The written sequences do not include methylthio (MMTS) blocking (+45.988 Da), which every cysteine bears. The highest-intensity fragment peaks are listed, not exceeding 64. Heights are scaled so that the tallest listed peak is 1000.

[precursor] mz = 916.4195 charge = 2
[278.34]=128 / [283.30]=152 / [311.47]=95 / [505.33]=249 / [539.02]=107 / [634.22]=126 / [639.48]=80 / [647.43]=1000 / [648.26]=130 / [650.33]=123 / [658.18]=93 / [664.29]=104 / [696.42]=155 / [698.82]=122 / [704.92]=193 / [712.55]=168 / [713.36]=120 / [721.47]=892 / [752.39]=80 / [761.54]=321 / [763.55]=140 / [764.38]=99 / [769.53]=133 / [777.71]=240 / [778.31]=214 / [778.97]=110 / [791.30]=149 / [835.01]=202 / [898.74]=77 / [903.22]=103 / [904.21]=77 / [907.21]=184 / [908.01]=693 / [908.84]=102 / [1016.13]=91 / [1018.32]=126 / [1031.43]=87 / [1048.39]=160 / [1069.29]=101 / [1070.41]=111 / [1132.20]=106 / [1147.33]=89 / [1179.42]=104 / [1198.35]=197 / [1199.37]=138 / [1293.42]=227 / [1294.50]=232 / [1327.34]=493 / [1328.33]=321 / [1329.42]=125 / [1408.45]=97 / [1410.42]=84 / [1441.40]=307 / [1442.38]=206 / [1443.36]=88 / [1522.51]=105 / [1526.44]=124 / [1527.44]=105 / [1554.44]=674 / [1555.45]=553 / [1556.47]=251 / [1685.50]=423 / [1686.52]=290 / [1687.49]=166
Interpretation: YFIDNMEREENIMK [99%]
PTMs: none | Molecular formula: C79H122N20O26S2 | Calculated mass: 1830.8281 Da | Backbone bonds with an ion: 12 of 13 | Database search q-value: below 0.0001 | Protein: ATP synthase subunit b (BEMITA_LOCUS9379, A0A9P0F666) | Protein positions: 149-162 | Species: Bemisia tabaci
Fragment ions:
505.33	y4
634.22	y5
1048.39	y8
1179.42	y9
1293.42	y10
647.43	y10++
1408.45	y11
704.92	y11++
761.54	y12++
835.01	y13++
539.02	b4
1069.29	b8
1198.35	b9
1327.34	b10
664.29	b10++
1441.40	b11
721.47	b11++
1554.44	b12
777.71	b12++
1685.50	b13
907.21	precursor-H2O++
1199.37	b9 isotope
1294.50	y10 isotope
1328.33	b10 isotope
1442.38	b11 isotope
1555.45	b12 isotope
1686.52	b13 isotope

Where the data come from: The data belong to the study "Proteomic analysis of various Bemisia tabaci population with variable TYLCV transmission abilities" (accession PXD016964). The sample originates from Bemisia tabaci. Conditions of this sample: material: whole adult insects; medium: cotton seedlings. Proteins were proteolysed with trypsin. Analysis was carried out on LTQ Orbitrap Velos. Fragment tolerance: 0.5 m/z.